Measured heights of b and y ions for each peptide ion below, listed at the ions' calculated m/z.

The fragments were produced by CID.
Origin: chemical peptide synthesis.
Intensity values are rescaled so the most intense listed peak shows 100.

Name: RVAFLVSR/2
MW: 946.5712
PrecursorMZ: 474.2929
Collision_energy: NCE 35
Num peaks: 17
175.12 70 y1
256.18 4 b2
262.15 10 y2
311.19 2 y5^2+
327.21 8 b3
343.72 3 b6^2+
346.71 13 y6^2+
361.22 8 y3
387.24 25 b7^2+
396.24 98 y7^2+
474.28 1 b4
587.37 61 b5
621.37 20 y5
686.43 93 b6
692.41 72 y6
773.47 69 b7
791.48 100 y7

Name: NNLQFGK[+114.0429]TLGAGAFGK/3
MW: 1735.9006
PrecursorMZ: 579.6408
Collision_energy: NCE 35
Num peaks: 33
204.13 2 y2
211.62 5 y4^2+
229.09 11 b2
342.18 16 b3
351.20 3 y3
360.71 4 y8^2+
411.23 4 y9^2+
422.24 3 y4
458.74 3 b7^2+
470.24 13 b4
479.26 20 y5
509.26 5 b8^2+
532.30 5 y10^2+
550.30 16 y6
560.81 19 y11^2+
565.80 16 b9^2+
594.31 3 b10^2+
607.32 100 y7
617.30 13 b5
629.83 9 b11^2+
634.34 16 y12^2+
658.34 2 b12^2+
674.33 4 b6
693.86 2 b13^2+
698.37 31 y13^2+
720.40 14 y8
754.91 41 y14^2+
767.39 3 b14^2+
795.90 1 b15^2+
811.94 4 y15^2+
821.45 8 y9
916.46 3 b7
1017.51 2 b8

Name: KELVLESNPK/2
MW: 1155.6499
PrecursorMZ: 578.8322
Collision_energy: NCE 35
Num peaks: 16
244.17 16 y2
258.14 14 b2
358.21 6 y3
371.23 14 b3
445.24 38 y4
470.30 22 b4
574.28 8 y5
583.38 2 b5
687.37 84 y6
712.42 21 b6
786.44 48 y7
799.46 4 b7
899.52 83 y8
913.50 20 b8
1010.55 6 b9
1028.56 100 y9

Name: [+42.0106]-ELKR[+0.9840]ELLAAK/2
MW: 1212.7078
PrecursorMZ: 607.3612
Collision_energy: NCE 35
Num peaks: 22
218.15 40 y2
285.14 2 b2
289.19 100 y3
401.25 1 y7^2+
402.27 56 y4
406.73 2 b6^2+
413.24 16 b3
465.29 2 y8^2+
498.79 3 b8^2+
515.36 42 y5
521.83 7 y9^2+
534.31 5 b9^2+
570.32 9 b4
644.40 71 y6
699.37 7 b5
801.48 65 y7
812.45 7 b6
925.54 15 b7
929.58 1 y8
996.57 9 b8
1042.66 1 y9
1067.61 21 b9

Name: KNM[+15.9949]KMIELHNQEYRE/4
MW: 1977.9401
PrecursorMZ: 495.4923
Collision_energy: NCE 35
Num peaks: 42
148.06 4 y1
217.11 7 b5^3+
243.15 7 b2
259.64 1 b4^2+
304.16 7 y2
325.16 6 b5^2+
325.81 3 y7^3+
335.51 10 b8^3+
362.67 4 y5^2+
363.51 4 y8^3+
381.70 14 b6^2+
390.18 6 b3
406.52 1 y9^3+
419.21 17 b10^3+
419.69 44 y6^2+
444.22 11 y10^3+
446.22 14 b7^2+
461.90 24 b11^3+
467.22 50 y3
488.22 8 y7^2+
502.77 4 b8^2+
504.91 8 b12^3+
518.28 15 b4
530.60 8 y12^3+
544.76 60 y8^2+
559.27 1 b13^3+
571.30 47 b9^2+
579.61 15 y13^3+
596.27 75 y4
609.28 53 y9^2+
611.30 6 b14^3+
617.62 100 y14^3+
628.32 14 b10^2+
649.32 6 b5
665.82 78 y10^2+
692.35 4 b11^2+
724.33 19 y5
731.34 21 y11^2+
756.87 3 b12^2+
795.39 6 y12^2+
838.37 14 y6
975.43 1 y7

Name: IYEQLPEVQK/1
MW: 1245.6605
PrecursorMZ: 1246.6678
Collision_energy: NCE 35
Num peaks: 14
374.24 5 y3
406.20 1 b3
503.28 2 y4
534.26 11 b4
600.34 100 y5
647.34 12 b5
713.42 16 y6
744.39 2 b6
841.48 10 y7
873.44 5 b7
970.52 11 y8
972.50 23 b8
1100.56 10 b9
1133.58 3 y9